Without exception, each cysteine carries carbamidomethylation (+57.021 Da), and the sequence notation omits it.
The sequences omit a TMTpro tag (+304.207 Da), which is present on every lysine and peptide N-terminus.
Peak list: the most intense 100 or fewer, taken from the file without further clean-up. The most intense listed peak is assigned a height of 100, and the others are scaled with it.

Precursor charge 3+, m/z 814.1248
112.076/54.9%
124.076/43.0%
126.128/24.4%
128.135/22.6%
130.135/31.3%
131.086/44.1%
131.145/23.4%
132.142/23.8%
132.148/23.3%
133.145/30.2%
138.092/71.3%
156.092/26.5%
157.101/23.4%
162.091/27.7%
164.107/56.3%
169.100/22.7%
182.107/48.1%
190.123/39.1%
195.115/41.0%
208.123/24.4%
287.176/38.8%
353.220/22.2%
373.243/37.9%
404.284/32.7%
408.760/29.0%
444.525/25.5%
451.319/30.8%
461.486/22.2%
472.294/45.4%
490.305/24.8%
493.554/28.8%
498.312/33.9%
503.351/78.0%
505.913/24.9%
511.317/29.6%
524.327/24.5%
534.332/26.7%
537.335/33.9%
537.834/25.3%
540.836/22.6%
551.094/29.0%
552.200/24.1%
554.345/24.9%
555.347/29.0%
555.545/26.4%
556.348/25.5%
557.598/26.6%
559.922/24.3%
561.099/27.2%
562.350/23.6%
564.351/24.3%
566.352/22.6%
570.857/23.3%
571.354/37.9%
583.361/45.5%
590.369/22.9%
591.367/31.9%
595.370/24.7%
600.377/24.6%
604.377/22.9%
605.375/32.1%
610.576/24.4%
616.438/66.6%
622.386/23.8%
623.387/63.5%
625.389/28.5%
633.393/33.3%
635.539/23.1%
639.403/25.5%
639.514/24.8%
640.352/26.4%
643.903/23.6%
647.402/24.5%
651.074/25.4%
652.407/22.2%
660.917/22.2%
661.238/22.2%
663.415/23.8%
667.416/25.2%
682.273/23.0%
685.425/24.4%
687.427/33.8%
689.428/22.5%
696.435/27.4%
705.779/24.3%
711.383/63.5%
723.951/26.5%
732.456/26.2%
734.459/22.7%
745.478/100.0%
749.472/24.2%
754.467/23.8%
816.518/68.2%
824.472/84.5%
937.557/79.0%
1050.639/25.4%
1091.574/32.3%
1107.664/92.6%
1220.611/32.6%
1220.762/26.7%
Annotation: 640.352 (y5), 711.383 (y6), 824.472 (y7), 937.557 (y8), 1050.639 (y9), 1107.664 (y10), 554.345 (y10++), 1220.762 (y11), 404.284 (b1), 503.351 (b2), 616.438 (b3), 745.478 (b4), 816.518 (b5), 1091.574 (b7), 1220.611 (b8), 126.128 (reporter ion), 128.135 (reporter ion), 130.135 (reporter ion), 131.145 (reporter ion), 132.142 (reporter ion), 132.148 (reporter ion), 133.145 (reporter ion)
Match: VVIEACDELGIILAHTNLR, probability 99%
Error: +1.9 ppm | Cleavages seen: 13 of 18 | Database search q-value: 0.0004 | Protein: Bifunctional purine biosynthesis protein ATIC (ATIC, P31939) | Position in protein: 570-588 | Species: Homo sapiens | Precursor neutral mass: 2439.353 Da

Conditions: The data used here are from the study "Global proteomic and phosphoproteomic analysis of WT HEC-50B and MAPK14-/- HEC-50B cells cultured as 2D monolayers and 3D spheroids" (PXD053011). Material from Homo sapiens was analysed. Conditions of this sample: strain: HEC-50B; material: cells; time: 12 days culture; extract: phosphopeptides (Fe-NTA enrichment); mixed conditions: wild type and MAPK14 knockout, 2D monolayer and 3D spheroid; fraction: 2. Cleaved with trypsin. Mass spectrometer Orbitrap Exploris 480, fragmentation HCD.